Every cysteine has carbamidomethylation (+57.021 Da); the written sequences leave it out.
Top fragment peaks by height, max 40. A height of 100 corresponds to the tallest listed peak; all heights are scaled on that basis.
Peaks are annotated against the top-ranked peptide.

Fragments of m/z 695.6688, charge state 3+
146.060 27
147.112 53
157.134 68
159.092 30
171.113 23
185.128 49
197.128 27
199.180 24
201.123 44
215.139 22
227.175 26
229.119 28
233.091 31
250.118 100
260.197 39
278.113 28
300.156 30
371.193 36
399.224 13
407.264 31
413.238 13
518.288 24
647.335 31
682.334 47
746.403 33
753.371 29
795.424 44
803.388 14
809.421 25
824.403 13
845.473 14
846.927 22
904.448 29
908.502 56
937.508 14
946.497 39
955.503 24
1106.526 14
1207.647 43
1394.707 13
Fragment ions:
147.11 → y1 +K
260.20 → y2 +L
407.26 → y3 +F
809.42 → y7
937.51 → y8 +K
1394.71 → y12
846.93 → y15^2 +GLQ
904.45 → y16^2 +D
278.11 → b2 +NY
753.37 → y13-NH3^2
250.12 → a2
Matches:
  NYDGLQNDLDKMDGVFLK: 0.90
Formula: C91H141N23O31S
Calculated monoisotopic mass: 2083.9885 Da
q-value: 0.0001
Order not shown by the fragments: N1-Y2, G4-Q6, N7-D10, M12-V15

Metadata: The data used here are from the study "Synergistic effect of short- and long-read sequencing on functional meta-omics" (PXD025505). The sample: organism: human gut metagenome; material: feces; clinical group: healthy; extract: protein fraction from sequential DNA/RNA/protein extraction, in-gel tryptic digest. Digestion enzyme: trypsin. The peptides were measured on Q Exactive HF.